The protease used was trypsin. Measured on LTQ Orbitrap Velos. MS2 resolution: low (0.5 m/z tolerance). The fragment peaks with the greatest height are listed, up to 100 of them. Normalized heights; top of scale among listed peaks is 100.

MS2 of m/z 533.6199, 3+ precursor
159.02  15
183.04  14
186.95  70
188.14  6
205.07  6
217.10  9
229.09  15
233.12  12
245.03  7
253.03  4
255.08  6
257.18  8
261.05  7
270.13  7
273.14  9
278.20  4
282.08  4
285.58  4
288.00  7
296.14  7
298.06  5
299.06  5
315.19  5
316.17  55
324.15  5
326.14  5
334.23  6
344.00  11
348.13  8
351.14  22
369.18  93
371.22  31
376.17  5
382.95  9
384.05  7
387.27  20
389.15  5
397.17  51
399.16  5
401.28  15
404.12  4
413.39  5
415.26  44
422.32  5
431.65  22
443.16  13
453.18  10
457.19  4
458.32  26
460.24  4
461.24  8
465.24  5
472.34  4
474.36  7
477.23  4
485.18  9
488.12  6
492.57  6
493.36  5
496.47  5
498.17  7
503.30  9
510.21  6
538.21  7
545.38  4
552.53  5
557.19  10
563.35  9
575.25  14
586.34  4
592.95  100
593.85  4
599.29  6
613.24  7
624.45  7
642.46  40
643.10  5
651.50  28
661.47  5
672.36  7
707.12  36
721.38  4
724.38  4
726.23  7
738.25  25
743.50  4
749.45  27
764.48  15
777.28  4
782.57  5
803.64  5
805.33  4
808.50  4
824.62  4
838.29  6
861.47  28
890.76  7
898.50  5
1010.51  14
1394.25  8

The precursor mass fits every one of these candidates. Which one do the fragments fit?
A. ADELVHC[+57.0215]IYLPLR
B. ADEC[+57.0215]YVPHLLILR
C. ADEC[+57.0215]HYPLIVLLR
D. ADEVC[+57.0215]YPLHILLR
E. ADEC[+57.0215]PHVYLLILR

Candidate D.

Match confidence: 0.99
Ions assigned:
y(9)++ 592.95
b(2) 186.95
b(3) 316.17
b(4)-H2O 397.17
b(4) 415.26
y(10)++ 642.46
y(11)++ 707.12
y(7) 861.47
y(5) 651.50
b(6) 738.25
y(7)++ 431.65
a(4) 387.27
y(3) 401.28
y(6) or y(12)++ 764.48
a(2) 159.02
b(5) 575.25
b(5)-H2O 557.19
y(6)++ 382.95
b(3)-H2O 298.06